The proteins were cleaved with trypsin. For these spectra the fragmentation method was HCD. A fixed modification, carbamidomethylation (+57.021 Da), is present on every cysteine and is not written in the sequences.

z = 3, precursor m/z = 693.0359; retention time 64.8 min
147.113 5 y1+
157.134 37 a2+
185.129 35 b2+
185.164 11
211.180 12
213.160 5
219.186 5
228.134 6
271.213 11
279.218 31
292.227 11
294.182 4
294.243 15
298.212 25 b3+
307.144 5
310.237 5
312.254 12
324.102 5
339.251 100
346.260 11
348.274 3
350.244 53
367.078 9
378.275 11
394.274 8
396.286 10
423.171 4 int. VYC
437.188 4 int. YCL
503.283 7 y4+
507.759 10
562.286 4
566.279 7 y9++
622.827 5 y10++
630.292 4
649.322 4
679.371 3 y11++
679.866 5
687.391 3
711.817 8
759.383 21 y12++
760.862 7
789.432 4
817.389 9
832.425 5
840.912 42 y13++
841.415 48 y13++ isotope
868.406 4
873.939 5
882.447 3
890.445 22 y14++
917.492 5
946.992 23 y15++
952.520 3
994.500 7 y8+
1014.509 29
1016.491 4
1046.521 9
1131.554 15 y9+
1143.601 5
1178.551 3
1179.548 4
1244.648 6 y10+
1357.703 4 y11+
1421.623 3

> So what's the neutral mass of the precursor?
Result 2076.086 Da; calc: (m/z − 1.00728) × 3.

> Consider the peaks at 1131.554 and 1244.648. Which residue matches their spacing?
The peaks are 113.094 apart, matching leucine or isoleucine (L/I) with residue mass 113.084.

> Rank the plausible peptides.
  AILVYCLLHYRGDENIK (99%)

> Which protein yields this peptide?
Chromodomain-helicase-DNA-binding protein 8 (CHD8, Q9HCK8), residues 1485 to 1501.

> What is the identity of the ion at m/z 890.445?
The peak at m/z 890.445 is y14++: the last 14 residues (VYCLLHYRGDENIK), charge 2+.